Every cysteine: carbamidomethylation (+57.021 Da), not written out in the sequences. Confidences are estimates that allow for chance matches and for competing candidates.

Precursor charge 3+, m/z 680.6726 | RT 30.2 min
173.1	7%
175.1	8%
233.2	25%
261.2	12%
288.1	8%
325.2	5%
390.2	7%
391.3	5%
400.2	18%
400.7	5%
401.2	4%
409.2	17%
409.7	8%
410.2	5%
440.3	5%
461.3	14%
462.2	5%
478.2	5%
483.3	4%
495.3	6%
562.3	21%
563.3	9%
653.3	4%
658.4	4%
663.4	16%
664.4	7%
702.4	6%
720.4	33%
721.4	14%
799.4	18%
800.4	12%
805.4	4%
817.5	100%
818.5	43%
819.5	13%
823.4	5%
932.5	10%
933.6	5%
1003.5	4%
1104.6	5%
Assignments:
175.1	y(1)
233.2	a(2)
261.2	b(2)
390.2	y(3)
409.2	y(8) 2+
461.3	y(4)
462.2	y(4) M+1
562.3	y(5)
563.3	y(5) M+1
653.3	b(6)
663.4	y(6)
664.4	y(6) M+1
702.4	y(7)-H2O
720.4	y(7)
721.4	y(7) M+1
799.4	y(8)-H2O
805.4	b(8)-H2O
817.5	y(8)
818.5	y(8) M+1
823.4	b(8)
932.5	y(9)
1003.5	y(10)
1104.6	y(11)
Plausible peptides: {"LFYGDGLGLTADPGTTASQR": 0.99}
Monoisotopic mass: 2038.9960 Da
Explained intensity: 76%
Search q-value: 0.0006
From protein: VOC domain-containing protein (CHLRE_09g400293v5, A0A2K3DEY0)
Protein positions: 129-148
Neutral mass: 2038.996 Da
Order not shown by the fragments: L1-F2, Y3-G6, L7-G8, S18-Q19

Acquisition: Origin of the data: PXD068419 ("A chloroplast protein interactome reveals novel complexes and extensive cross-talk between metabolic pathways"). The sample under study is from Chlamydomonas reinhardtii. Recorded for this sample: material: cells; genotype: expressing Venus-3xFLAG-tagged chloroplast protein; treatment: anti-FLAG affinity purification; medium: TP medium, air bubbling, 150 umol photons m-2 s-1 light; extract: FLAG pull-down eluate, in-gel tryptic digest. The protease here was trypsin. The instrument was Orbitrap Fusion Lumos. Expect fragment mass errors of up to 0.5 m/z.